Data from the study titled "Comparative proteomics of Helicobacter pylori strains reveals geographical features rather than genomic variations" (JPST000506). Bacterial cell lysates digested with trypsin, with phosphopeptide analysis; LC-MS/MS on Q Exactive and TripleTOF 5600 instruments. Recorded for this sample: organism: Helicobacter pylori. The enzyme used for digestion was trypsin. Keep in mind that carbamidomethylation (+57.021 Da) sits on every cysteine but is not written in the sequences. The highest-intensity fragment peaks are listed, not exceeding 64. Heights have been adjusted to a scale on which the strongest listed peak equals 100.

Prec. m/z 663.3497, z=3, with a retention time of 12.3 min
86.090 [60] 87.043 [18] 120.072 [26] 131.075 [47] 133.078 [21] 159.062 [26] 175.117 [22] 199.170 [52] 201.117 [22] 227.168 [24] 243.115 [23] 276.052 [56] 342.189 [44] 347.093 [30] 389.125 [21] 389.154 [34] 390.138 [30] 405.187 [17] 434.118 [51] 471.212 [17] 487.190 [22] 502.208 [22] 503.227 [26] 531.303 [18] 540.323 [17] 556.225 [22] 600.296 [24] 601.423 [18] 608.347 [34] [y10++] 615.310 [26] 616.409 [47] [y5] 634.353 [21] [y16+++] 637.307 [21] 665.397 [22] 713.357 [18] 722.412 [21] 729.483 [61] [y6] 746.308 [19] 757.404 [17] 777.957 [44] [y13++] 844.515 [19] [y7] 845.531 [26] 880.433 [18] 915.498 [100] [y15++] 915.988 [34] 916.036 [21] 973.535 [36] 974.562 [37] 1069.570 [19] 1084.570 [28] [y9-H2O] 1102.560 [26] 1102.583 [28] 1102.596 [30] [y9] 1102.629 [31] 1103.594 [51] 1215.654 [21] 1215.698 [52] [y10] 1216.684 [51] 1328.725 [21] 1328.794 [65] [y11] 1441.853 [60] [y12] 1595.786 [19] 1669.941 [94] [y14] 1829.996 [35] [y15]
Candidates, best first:
- SACDILLLEEDLS[Formyl]LLKK | 80%